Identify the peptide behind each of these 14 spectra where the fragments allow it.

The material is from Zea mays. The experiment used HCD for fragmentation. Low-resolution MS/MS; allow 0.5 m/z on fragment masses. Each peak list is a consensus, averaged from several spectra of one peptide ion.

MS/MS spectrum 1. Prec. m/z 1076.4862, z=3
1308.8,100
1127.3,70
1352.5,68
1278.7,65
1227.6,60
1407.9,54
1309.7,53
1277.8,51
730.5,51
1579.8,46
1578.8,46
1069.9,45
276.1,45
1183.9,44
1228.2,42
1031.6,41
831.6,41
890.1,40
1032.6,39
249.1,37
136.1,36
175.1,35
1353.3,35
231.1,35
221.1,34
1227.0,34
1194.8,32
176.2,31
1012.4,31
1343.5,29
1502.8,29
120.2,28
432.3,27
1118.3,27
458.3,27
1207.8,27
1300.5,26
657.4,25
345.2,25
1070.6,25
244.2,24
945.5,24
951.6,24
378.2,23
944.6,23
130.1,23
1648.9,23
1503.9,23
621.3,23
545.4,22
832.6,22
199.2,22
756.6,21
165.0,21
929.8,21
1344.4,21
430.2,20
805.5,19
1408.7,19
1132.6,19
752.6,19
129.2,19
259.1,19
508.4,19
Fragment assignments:
| m/z | ion |
|---|---|
| 175.1 | y1 |
| 345.2 | y3 |
| 432.3 | y4 |
| 545.4 | y5 |
| 730.5 | y7 |
| 831.6 | y8 |
| 944.6 | y9 |
| 1031.6 | y10 |
| 1194.8 | y11 |
| 752.6 | y14^2 |
| 1012.4 | y18^2 |
| 1069.9 | y19^2 |
| 1127.3 | y20^2 |
| 1183.9 | y21^2 |
| 1227.6 | y22^2 |
| 1352.5 | y24^2 |
| 249.1 | b2 |
| 231.1 | b2-H2O |
| 378.2 | b3-H2O |
| 221.1 | a2 |
| 120.2 | imm(F) |
| 136.1 | imm(Y) |
| 832.6 | y8 iso1 |
Top hit: FTFQSYSIDDEDFEGHN(deam)YSLTGQLSAVR 98%

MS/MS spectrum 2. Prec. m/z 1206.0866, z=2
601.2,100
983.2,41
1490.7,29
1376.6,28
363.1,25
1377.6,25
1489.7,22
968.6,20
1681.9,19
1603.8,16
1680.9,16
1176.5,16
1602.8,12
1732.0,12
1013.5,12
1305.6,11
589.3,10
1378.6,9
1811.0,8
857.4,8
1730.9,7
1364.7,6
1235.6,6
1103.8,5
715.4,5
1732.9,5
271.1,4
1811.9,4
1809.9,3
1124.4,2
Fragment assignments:
| m/z | ion |
|---|---|
| 601.2 | y5 |
| 1013.5 | y9 |
| 1176.5 | y10 |
| 1305.6 | y11 |
| 1376.6 | y12 |
| 1489.7 | y13 |
| 1602.8 | y14 |
| 1730.9 | y15 |
| 983.2 | y17^2 |
| 1235.6 | b11 |
| 1811.0 | b16 |
| 1680.9 | b15-NH3 |
| 1377.6 | y12 iso1 |
| 1681.9 | b15-NH3 iso1 |
| 1811.9 | b16 iso1 |
Top hit: GM(ox)LQ(deam)PHQIIAEYNNAIPEAER 60%; alternatively GM(ox)LQPHQ(deam)IIAEYNNAIPEAER 40%
The fragments leave the site open.

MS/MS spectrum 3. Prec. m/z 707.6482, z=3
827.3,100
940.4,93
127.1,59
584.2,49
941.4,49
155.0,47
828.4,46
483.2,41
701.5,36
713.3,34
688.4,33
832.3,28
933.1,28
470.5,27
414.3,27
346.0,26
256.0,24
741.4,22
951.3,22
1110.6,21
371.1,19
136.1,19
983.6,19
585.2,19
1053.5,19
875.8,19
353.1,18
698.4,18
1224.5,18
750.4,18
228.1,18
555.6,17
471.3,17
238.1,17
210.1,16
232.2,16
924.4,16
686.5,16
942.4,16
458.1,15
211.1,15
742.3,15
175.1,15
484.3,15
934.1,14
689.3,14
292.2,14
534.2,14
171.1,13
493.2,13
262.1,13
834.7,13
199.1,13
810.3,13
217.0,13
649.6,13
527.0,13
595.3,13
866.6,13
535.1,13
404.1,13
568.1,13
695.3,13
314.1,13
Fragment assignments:
| m/z | ion |
|---|---|
| 175.1 | y1 |
| 232.2 | y2 |
| 346.0 | y3 |
| 483.2 | y4 |
| 584.2 | y5 |
| 713.3 | y6 |
| 827.3 | y7 |
| 414.3 | y7^2 |
| 940.4 | y8 |
| 1053.5 | y9 |
| 1110.6 | y10 |
| 832.3 | y14^2 |
| 875.8 | y15^2 |
| 155.0 | b2 |
| 256.0 | b3 |
| 371.1 | b4 |
| 458.1 | b5 |
| 810.3 | y7-NH3 |
| 238.1 | b3-H2O |
| 353.1 | b4-H2O |
| 127.1 | a2 |
| 228.1 | a3 |
| 701.5 | precursor-H2O^3 |
| 136.1 | imm(Y) |
| 484.3 | y4 iso1 |
| 585.2 | y5 iso1 |
| 828.4 | y7 iso1 |
| 941.4 | y8 iso1 |
Top hit: GPTDSYQM(ox)N(deam)GIINETHNGR 50%; alternatively GPTDSYQ(deam)M(ox)NGIINETHNGR 50%
The fragments leave the site open.

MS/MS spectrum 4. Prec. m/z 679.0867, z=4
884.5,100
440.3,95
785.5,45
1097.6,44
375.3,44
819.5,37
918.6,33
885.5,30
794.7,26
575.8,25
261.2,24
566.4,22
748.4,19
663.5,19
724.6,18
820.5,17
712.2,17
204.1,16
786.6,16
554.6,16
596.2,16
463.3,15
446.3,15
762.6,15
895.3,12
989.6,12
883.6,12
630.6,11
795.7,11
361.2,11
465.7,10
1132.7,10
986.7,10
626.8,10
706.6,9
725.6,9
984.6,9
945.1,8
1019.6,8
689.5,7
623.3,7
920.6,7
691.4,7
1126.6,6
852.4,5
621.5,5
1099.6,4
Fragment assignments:
| m/z | ion |
|---|---|
| 204.1 | y2 |
| 463.3 | y5 |
| 691.4 | y7 |
| 748.4 | y8 |
| 819.5 | y9 |
| 918.6 | y10 |
| 989.6 | y11 |
| 1126.6 | y12 |
| 762.6 | y15^2 |
| 883.6 | y17^2 |
| 724.6 | b7 |
| 596.2 | b11^2 |
| 794.7 | b14^2 |
| 575.8 | b15^3 |
| 446.3 | y5-NH3 |
| 986.7 | y19-H2O^2 |
| 706.6 | b7-H2O |
| 785.5 | b14-H2O^2 |
| 920.6 | a9 |
| 712.2 | b13-H2O^2 or b20-H2O^3 |
| 725.6 | b7 iso1 |
| 820.5 | y9 iso1 |
Top hit: KPNLVTAHSLESYM(ox)HAVAGEVGSDGK 90%

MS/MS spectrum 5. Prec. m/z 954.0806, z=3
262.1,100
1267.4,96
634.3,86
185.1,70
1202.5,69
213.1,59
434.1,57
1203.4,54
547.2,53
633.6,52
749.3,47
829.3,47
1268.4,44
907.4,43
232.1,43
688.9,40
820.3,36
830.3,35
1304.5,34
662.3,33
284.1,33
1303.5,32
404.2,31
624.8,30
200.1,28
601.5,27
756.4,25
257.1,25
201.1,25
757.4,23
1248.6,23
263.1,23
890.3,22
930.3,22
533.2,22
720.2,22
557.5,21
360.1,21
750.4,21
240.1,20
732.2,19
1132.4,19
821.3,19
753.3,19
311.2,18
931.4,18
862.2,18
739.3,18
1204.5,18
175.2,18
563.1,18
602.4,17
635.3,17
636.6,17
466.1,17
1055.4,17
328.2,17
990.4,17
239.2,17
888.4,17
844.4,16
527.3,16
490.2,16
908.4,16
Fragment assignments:
| m/z | ion |
|---|---|
| 175.2 | y1 |
| 262.1 | y2 |
| 434.1 | y4 |
| 547.2 | y5 |
| 662.3 | y6 |
| 749.3 | y7 |
| 820.3 | y8 |
| 907.4 | y9 |
| 213.1 | b2 |
| 284.1 | b3 |
| 360.1 | y3-NH3 |
| 732.2 | y7-NH3 |
| 890.3 | y9-NH3 |
| 753.3 | y14-H2O^2 |
| 844.4 | b9-H2O |
| 185.1 | a2 |
| 862.2 | y16^2 or b9 |
| 1248.6 | b13-H2O or y12-H2O |
| 750.4 | y7 iso1 |
| 821.3 | y8 iso1 |
| 908.4 | y9 iso1 |
Top hit: IVAETSSSSSTSEAQ(deam)QPDM(ox)SASDIGDSR 55%; alternatively IVAETSSSSSTSEAQQ(deam)PDM(ox)SASDIGDSR 45%
The fragments leave the site open.

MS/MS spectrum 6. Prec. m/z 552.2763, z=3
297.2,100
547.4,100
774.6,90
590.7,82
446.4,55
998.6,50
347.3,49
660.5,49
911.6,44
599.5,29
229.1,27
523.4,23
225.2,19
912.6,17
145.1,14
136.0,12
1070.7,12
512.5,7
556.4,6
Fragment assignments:
| m/z | ion |
|---|---|
| 347.3 | y3 |
| 446.4 | y4 |
| 547.4 | y5 |
| 660.5 | y6 |
| 774.6 | y7 |
| 911.6 | y8 |
| 998.6 | y9 |
| 599.5 | y11^2 |
| 145.1 | a2 |
| 912.6 | y8 iso1 |
Top hit: GN(deam)GIDQASHNLTVATR 55%; alternatively GNGIDQ(deam)ASHNLTVATR 35%; alternatively GNGIDQASHN(deam)LTVATR 10%
The fragments leave the site open.

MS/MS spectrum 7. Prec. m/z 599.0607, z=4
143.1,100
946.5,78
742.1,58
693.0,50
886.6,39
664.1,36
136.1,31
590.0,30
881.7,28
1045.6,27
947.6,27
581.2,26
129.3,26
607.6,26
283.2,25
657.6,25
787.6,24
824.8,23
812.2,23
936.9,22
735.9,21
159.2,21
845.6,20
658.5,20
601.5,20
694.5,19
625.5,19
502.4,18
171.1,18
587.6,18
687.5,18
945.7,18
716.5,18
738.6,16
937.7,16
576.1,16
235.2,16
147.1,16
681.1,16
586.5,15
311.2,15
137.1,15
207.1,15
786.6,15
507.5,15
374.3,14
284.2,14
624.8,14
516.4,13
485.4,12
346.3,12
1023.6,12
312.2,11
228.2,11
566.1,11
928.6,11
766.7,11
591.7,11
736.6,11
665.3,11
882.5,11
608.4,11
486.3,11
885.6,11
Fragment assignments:
| m/z | ion |
|---|---|
| 147.1 | y1 |
| 374.3 | y3 |
| 502.4 | y4 |
| 601.5 | y5 |
| 716.5 | y6 |
| 845.6 | y7 |
| 946.5 | y8 |
| 1045.6 | y9 |
| 824.8 | y14^2 |
| 881.7 | y15^2 |
| 945.7 | y16^2 |
| 664.1 | y17^3 |
| 693.0 | y18^3 |
| 742.1 | y19^3 |
| 171.1 | b2 |
| 485.4 | y4-NH3 |
| 928.6 | y8-H2O |
| 143.1 | a2 |
| 947.6 | y8 iso1 |
Top hit: GLFSVQNHQLSHVTEDVQNLK 99%

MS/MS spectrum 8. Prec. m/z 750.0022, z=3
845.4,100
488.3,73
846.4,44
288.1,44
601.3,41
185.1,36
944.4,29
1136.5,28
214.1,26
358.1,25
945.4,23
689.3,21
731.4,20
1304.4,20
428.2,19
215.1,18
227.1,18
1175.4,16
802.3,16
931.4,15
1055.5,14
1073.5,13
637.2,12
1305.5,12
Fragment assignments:
| m/z | ion |
|---|---|
| 288.1 | y2 |
| 488.3 | y4 |
| 601.3 | y5 |
| 845.4 | y7 |
| 944.4 | y8 |
| 1073.5 | y9 |
| 358.1 | b3 |
| 802.3 | b7 |
| 931.4 | b8 |
| 1175.4 | b10 |
| 1304.4 | b11 |
| 1055.5 | y9-H2O |
| 227.1 | b2-NH3 |
| 637.2 | b6-H2O |
| 846.4 | y7 iso1 |
| 1305.5 | b11 iso1 |
Top hit: KDNPEAM(ox)EEDEVDEIAEIR 99%

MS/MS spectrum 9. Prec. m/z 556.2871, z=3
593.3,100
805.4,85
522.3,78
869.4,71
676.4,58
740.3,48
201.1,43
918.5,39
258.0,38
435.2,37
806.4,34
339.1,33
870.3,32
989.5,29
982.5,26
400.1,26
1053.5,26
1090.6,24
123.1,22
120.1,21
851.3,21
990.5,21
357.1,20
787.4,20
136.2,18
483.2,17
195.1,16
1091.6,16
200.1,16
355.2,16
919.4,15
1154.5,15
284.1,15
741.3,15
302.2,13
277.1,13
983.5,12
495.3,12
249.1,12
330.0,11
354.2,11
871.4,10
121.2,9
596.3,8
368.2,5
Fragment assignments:
| m/z | ion |
|---|---|
| 435.2 | y3 |
| 522.3 | y4 |
| 593.3 | y5 |
| 740.3 | y6 |
| 869.4 | y7 |
| 982.5 | y8 |
| 1053.5 | y9 |
| 1154.5 | y10 |
| 805.4 | y15^2 |
| 258.0 | b3 |
| 400.1 | b5 |
| 851.3 | y7-H2O |
| 495.3 | b6-H2O |
| 596.3 | b7-H2O |
| 483.2 | y8-NH3^2 or y8-H2O^2 |
| 120.1 | imm(F) |
| 741.3 | y6 iso1 |
| 870.3 | y7 iso1 |
| 983.5 | y8 iso1 |
Top hit: GAEAALTAIEM(ox)ASLFR 99%

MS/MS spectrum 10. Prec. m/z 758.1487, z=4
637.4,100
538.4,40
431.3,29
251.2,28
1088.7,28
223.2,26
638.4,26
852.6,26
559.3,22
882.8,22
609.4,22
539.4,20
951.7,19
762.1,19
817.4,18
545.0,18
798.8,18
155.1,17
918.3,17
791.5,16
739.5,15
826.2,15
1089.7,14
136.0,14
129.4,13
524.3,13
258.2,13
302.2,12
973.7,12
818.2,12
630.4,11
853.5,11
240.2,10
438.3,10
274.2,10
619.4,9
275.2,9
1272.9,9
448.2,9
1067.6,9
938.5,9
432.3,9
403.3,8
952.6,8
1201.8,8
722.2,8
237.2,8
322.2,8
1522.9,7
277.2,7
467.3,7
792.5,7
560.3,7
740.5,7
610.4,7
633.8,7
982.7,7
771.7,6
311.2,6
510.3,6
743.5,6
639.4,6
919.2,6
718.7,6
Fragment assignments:
| m/z | ion |
|---|---|
| 275.2 | y2 |
| 438.3 | y3 |
| 539.4 | y4 |
| 739.5 | y6 |
| 852.6 | y7 |
| 951.7 | y8 |
| 1088.7 | y9 |
| 545.0 | y9^2 |
| 1201.8 | y10 |
| 1272.9 | y11 |
| 718.7 | y12^2 |
| 1522.9 | y13 |
| 762.1 | y13^2 |
| 826.2 | y14^2 |
| 882.8 | y15^2 |
| 918.3 | y16^2 |
| 798.8 | y21^3 |
| 251.2 | b2 |
| 467.3 | b4 |
| 538.4 | b5 |
| 637.4 | b6 |
| 791.5 | b8 |
| 938.5 | b9 |
| 1067.6 | b10 |
| 633.8 | b12^2 |
| 258.2 | y2-NH3 |
| 619.4 | b6-H2O |
| 223.2 | a2 |
| 510.3 | a5 |
| 609.4 | a6 |
| 136.0 | imm(Y) |
| 638.4 | b6 iso1 |
| 740.5 | y6 iso1 |
| 792.5 | b8 iso1 |
| 853.5 | y7 iso1 |
| 952.6 | y8 iso1 |
Top hit: HISEAVPGFEQAIQSYAIHVLSLTYQK 99%

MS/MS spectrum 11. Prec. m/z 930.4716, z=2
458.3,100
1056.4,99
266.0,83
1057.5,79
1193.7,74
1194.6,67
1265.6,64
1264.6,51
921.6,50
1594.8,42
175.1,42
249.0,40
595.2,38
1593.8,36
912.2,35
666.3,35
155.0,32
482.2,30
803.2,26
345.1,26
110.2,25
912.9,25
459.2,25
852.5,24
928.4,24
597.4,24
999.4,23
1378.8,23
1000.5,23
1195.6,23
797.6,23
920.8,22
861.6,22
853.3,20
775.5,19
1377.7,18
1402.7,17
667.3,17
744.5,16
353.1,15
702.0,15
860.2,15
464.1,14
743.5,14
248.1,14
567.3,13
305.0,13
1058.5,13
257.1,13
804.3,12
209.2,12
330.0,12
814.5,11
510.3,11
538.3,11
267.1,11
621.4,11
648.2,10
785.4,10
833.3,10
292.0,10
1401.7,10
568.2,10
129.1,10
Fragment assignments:
| m/z | ion |
|---|---|
| 175.1 | y1 |
| 345.1 | y3 |
| 458.3 | y4 |
| 743.5 | y7 |
| 814.5 | y8 |
| 1000.5 | y10 |
| 1057.5 | y11 |
| 1265.6 | y13 |
| 1378.8 | y14 |
| 1594.8 | y16 |
| 266.0 | b2 |
| 353.1 | b3 |
| 482.2 | b4 |
| 595.2 | b5 |
| 666.3 | b6 |
| 803.2 | b7 |
| 860.2 | b8 |
| 1402.7 | b14 |
| 702.0 | b14^2 |
| 257.1 | y2-NH3 |
| 248.1 | b2-H2O |
| 249.0 | b2-NH3 |
| 464.1 | b4-H2O |
| 785.4 | b7-H2O |
| 567.3 | a5 |
| 921.6 | precursor-H2O^2 |
| 459.2 | y4 iso1 |
| 667.3 | b6 iso1 |
| 804.3 | b7 iso1 |
| 1058.5 | y11 iso1 |
Top hit: HQSELAHGAN(deam)AGLDIAVR 99%

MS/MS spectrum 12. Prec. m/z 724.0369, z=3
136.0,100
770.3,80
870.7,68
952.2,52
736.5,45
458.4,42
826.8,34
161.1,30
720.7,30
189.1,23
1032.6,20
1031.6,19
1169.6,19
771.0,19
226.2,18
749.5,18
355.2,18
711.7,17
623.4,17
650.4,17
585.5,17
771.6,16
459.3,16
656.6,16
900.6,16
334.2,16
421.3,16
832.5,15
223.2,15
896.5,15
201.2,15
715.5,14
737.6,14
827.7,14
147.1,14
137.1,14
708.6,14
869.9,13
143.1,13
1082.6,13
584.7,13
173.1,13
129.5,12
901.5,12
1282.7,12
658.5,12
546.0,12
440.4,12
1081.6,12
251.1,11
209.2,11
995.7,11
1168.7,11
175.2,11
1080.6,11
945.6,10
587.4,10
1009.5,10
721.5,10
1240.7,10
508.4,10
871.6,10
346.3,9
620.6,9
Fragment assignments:
| m/z | ion |
|---|---|
| 175.2 | y1 |
| 650.4 | y5 |
| 749.5 | y6 |
| 896.5 | y7 |
| 1009.5 | y8 |
| 1080.6 | y9 |
| 508.4 | b5 |
| 623.4 | b6 |
| 736.5 | b7 |
| 546.0 | b10^2 |
| 711.7 | b13^2 |
| 209.2 | a2 |
| 737.6 | b7 iso1 |
Top hit: HVVATDLPQEALM(ox)VQEFAR 90%

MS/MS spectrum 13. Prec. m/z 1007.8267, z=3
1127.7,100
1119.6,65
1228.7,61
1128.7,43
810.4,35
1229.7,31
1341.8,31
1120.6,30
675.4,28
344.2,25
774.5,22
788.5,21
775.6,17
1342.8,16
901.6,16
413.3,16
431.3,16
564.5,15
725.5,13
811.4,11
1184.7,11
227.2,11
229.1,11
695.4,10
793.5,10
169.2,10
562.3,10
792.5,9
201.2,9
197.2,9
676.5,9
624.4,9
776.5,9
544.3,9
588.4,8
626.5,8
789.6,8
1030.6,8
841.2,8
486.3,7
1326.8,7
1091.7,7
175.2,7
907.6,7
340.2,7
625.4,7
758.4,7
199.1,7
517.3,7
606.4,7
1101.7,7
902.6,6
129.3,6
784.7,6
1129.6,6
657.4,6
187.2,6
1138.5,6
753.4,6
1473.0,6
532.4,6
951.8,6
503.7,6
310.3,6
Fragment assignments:
| m/z | ion |
|---|---|
| 175.2 | y1 |
| 517.3 | y4 |
| 588.4 | y5 |
| 675.4 | y6 |
| 788.5 | y7 |
| 901.6 | y8 |
| 1030.6 | y9 |
| 1127.7 | y10 |
| 564.5 | y10^2 |
| 1228.7 | y11 |
| 1341.8 | y12 |
| 1473.0 | y13 |
| 624.4 | b6 |
| 695.4 | b7 |
| 810.4 | b8 |
| 907.6 | b9 |
| 1119.6 | b11 |
| 841.2 | b16^2 |
| 657.4 | y6-H2O |
| 169.2 | b2-NH3 |
| 606.4 | b6-H2O |
| 792.5 | b8-H2O |
| 793.5 | b8-NH3 |
| 1101.7 | b11-H2O |
| 1091.7 | a11 |
| 676.5 | y6 iso1 |
| 789.6 | y7 iso1 |
| 811.4 | b8 iso1 |
| 902.6 | y8 iso1 |
| 1120.6 | b11 iso1 |
| 1128.7 | y10 iso1 |
| 1229.7 | y11 iso1 |
| 1342.8 | y12 iso1 |
Top hit: GQDHSVADPVLPMDSMITPEILSANVER 99%

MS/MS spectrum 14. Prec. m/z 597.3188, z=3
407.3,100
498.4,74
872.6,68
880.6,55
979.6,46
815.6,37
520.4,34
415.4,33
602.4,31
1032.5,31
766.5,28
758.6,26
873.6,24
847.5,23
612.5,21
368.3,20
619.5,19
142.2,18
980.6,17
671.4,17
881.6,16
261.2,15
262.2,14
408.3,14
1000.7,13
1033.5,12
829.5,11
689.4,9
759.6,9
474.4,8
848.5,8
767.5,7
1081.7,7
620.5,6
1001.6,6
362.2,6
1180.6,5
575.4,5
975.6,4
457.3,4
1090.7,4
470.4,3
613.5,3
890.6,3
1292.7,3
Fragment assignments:
| m/z | ion |
|---|---|
| 498.4 | y4 |
| 758.6 | y6 |
| 815.6 | y7 |
| 872.6 | y8 |
| 1000.7 | y10 |
| 602.4 | b5 |
| 689.4 | b6 |
| 847.5 | b8 |
| 975.6 | b10 |
| 1032.5 | b11 |
| 1292.7 | b13 |
| 368.3 | y3-NH3 |
| 142.2 | b2-H2O^2 |
| 671.4 | b6-H2O |
| 829.5 | b8-H2O |
| 415.4 | b8-H2O^2 |
| 759.6 | y6 iso1 |
| 848.5 | b8 iso1 |
| 873.6 | y8 iso1 |
| 1001.6 | y10 iso1 |
| 1033.5 | b11 iso1 |
Top hit: HYVMASTGAGGFLLPLR 99%